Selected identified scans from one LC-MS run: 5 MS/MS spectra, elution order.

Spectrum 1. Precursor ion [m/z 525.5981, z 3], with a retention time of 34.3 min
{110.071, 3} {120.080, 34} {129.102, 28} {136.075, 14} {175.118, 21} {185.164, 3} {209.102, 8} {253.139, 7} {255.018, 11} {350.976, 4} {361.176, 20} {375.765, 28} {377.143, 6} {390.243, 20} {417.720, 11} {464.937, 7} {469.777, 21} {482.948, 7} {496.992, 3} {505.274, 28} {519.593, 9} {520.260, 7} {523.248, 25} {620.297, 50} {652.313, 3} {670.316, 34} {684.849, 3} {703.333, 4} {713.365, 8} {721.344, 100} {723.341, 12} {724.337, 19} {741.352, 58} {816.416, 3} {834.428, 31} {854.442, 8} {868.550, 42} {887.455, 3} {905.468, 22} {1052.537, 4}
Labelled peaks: 120.08 imm F; 136.08 imm Y; 175.12 y1; 253.14 y4²⁺; 361.18 y6²⁺; 390.24 y3; 417.72 y7²⁺; 505.27 y4; 519.59 precursor-H2O³⁺; 523.25 b5; 620.30 y5; 670.32 b6; 703.33 y6-H2O; 721.34 y6; 723.34 b7-H2O; 741.35 b7; 816.42 y7-H2O; 834.43 y7; 854.44 b8; 887.46 y8-H2O; 905.47 y8; 1052.54 y9
Sequences that fit:
- KSGSYFALTDDSKR | very high
Precursor neutral mass: 1573.772 Da; Order not fixed by the main ion series: K1-Y5, S12-K13

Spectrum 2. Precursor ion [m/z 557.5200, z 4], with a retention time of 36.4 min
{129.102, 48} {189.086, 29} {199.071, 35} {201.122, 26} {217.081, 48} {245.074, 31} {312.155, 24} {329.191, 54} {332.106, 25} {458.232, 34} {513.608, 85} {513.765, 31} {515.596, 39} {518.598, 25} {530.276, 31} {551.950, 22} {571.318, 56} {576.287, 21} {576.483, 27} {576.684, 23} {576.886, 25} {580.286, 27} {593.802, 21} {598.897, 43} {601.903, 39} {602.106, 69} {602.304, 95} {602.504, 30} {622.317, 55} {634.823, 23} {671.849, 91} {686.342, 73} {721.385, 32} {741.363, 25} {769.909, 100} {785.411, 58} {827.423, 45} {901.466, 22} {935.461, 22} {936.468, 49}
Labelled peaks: 129.10 y1-H2O; 217.08 a2; 245.07 b2; 312.16 int. DPV; 332.11 int. SED; 513.61 y15³⁺; 551.95 y16³⁺; 593.80 y11²⁺; 622.32 y12²⁺; 671.85 y13²⁺; 721.39 y14²⁺; 769.91 y15²⁺; 827.42 y16²⁺; 935.46 y18²⁺; 936.47 y9
Sequences that fit:
- EDLSEDPVVGHLGTSTEEGKK | high
Precursor neutral mass: 2226.051 Da; Order not fixed by the main ion series: E1-D2, S4-E5, H11-L12, G13-K21

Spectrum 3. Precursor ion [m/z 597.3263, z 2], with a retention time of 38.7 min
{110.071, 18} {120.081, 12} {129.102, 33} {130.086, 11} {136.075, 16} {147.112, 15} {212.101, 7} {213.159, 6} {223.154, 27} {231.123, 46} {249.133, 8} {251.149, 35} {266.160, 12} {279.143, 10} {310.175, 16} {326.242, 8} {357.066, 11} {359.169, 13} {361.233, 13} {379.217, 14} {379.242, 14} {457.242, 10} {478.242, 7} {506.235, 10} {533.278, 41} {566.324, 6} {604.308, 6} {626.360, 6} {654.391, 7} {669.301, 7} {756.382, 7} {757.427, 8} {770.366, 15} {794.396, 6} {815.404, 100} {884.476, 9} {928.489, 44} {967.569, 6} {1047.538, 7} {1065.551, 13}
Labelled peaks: 110.07 imm H; 120.08 imm F; 129.10 y1-H2O; 130.09 y1-NH3; 136.08 imm Y; 147.11 y1; 212.10 int. PN; 223.15 int. HL-CO; 249.13 b2-NH3; 251.15 int. HL; 266.16 b2; 310.18 y2; 359.17 int. PNF; 361.23 b3-H2O; 379.24 b3; 457.24 y3; 506.24 int. PNFF; 533.28 y8²⁺; 604.31 y4; 669.30 int. PNFFY; 815.40 y6; 884.48 b7; 928.49 y7; 1047.54 b8; 1065.55 y8
Sequences that fit:
- KHLPNFFYK | very high
Precursor neutral mass: 1192.638 Da; Order not fixed by the main ion series: P4-N5

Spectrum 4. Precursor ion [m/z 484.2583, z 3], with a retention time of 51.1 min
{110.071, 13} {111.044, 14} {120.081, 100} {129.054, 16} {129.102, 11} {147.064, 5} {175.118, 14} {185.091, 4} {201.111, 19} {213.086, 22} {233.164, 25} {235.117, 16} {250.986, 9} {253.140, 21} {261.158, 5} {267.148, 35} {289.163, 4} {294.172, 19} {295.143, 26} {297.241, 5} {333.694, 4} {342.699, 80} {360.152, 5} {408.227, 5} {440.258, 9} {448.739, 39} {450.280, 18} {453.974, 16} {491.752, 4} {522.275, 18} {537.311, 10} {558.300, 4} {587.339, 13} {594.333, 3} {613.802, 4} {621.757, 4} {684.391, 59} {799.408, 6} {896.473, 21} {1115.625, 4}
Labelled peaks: 110.07 imm H; 120.08 imm F; 175.12 y1; 185.09 int. PD-CO; 213.09 int. PD; 233.16 int. FL-CO; 235.12 int. PH; 261.16 int. FL; 267.15 a2; 294.17 y4²⁺; 295.14 b2; 342.70 y5²⁺; 360.15 int. FPD; 408.23 b3; 448.74 y7²⁺; 450.28 y3; 522.28 y8²⁺; 587.34 y4; 684.39 y5; 896.47 y7
Sequences that fit:
- FFLFPDPHFKR | very high
Precursor neutral mass: 1449.753 Da; Order not fixed by the main ion series: P5-D6, F9-K10

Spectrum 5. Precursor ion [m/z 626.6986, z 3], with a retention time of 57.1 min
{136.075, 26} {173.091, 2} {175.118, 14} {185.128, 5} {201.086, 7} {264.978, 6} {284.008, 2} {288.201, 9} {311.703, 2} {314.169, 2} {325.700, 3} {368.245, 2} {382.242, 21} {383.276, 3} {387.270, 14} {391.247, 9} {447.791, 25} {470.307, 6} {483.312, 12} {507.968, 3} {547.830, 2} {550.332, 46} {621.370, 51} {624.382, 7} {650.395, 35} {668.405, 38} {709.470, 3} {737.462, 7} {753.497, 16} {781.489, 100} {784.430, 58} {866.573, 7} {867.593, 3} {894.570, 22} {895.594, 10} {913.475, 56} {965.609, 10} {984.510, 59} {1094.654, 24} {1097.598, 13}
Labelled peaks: 136.08 imm Y; 173.09 int. AE-CO; 175.12 y1; 185.13 int. LA; 201.09 int. AE; 288.20 y2; 314.17 int. LAE; 325.70 b6-H2O²⁺; 382.24 b7-H2O²⁺; 383.28 b3; 387.27 y3; 391.25 b7²⁺; 447.79 b8²⁺; 470.31 b4; 483.31 b9²⁺; 547.83 b10²⁺; 550.33 y4; 621.37 y5; 650.40 b6-H2O; 668.41 b6; 753.50 a7; 781.49 b7; 784.43 y6; 866.57 a8; 894.57 b8; 913.48 y7; 965.61 b9; 984.51 y8; 1094.65 b10; 1097.60 y9
Sequences that fit:
- RIISPTLLAEYAYVLR | very high
Precursor neutral mass: 1877.074 Da; Order not fixed by the main ion series: R1-I3, P5-T6

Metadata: Taxon: Homo sapiens. Fragmentation mode: HCD.